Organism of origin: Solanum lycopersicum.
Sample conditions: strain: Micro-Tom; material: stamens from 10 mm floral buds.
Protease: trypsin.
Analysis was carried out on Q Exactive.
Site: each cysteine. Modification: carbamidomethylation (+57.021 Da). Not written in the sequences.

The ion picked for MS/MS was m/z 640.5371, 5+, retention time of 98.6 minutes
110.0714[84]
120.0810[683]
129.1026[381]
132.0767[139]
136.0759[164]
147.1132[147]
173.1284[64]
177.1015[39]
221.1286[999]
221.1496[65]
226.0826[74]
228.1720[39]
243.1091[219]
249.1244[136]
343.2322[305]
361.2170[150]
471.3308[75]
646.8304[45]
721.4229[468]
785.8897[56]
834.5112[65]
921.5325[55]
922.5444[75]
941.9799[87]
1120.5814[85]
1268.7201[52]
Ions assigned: 110.0714 [imm. H], 120.0810 [imm. F], 129.1026 [y1-H2O+], 136.0759 [imm. Y], 147.1132 [y1+], 221.1286 [a2+], 228.1720 [y2-H2O+], 243.1091 [int(NQ)], 249.1244 [b2+], 343.2322 [y3+], 361.2170 [y6++], 471.3308 [y4+], 721.4229 [y6+], 834.5112 [y7+]
Peptide: TFNQIEVKPEMISHYLAEFSISYKPVK
Reliability: 90%
Formula: C149H228N34O42S
Theoretical neutral mass: 3197.6471 Da
Bonds covered: 6 of 26
From protein: 40S ribosomal protein S15 (LOC101249784, A0A3Q7F5X2)
Protein's organism: Solanum lycopersicum
Residues the ladder does not order: T1-F2, N3-S20, S22-Y23, P25-V26